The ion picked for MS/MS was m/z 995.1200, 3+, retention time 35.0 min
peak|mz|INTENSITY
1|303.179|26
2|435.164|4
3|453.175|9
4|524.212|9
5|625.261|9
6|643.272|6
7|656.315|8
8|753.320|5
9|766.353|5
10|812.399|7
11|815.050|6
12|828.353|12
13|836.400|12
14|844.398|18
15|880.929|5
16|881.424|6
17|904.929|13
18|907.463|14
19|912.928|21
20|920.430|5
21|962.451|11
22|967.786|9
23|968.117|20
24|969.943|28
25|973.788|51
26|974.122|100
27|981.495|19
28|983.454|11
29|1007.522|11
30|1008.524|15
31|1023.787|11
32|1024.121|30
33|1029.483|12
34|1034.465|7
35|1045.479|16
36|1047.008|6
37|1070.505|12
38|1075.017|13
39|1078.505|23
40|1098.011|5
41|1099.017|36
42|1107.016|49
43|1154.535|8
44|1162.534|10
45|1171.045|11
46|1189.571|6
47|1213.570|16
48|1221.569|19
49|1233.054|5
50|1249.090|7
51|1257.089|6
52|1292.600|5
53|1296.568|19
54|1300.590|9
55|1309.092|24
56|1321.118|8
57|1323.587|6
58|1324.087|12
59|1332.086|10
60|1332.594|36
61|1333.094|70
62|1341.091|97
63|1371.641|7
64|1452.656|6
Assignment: (pyro)-QNTGSATQGPAYHGVNRTDEM(ox)LHTDQR (confident)
Precursor mass error: +3.6 ppm
Order not shown by the fragments: Q1-S5, P10-Y12, G14-V15, N16-D19, M21-L22, T24-D25, Q26-R27
Peak identities:
974.122  p-CH4SO+++ isotope
1341.091  b25++
973.788  p-CH4SO+++
1107.016  y19++
969.943  b19++
303.179  y2
1078.505  y18++
912.928  y15++
1296.568  b13
1221.569  y21++
844.398  y14++
1045.479  y8
1075.017  y19-CH4SO++
828.353  b9
1171.045  y20++
1162.534  y20-NH3++
1332.086  b25-H2O++
524.212  b6-H2O
625.261  b7-H2O
453.175  b5-H2O
656.315  y5
812.399  y14-CH4SO++
1034.465  b20++
881.424  y15-CH4SO++ isotope
643.272  b7
1189.571  y21-CH4SO++
1257.089  y22++
1452.656  b15
766.353  y12++
880.929  y15-CH4SO++
1233.054  b23++
1098.011  y19-H2O++
753.320  b8-H2O

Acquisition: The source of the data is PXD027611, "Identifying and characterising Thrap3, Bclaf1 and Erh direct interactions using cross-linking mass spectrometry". Source organism: Mus musculus. The sample: strain: mouse embryonic stem cells; material: nuclear extract; treatment: DSSO cross-linking; extract: anti-ARID1A immunoprecipitation, high-pH reversed-phase fractionated. Proteolysis was carried out with trypsin. Precursors were fragmented using CID; instrument: Orbitrap Fusion Lumos.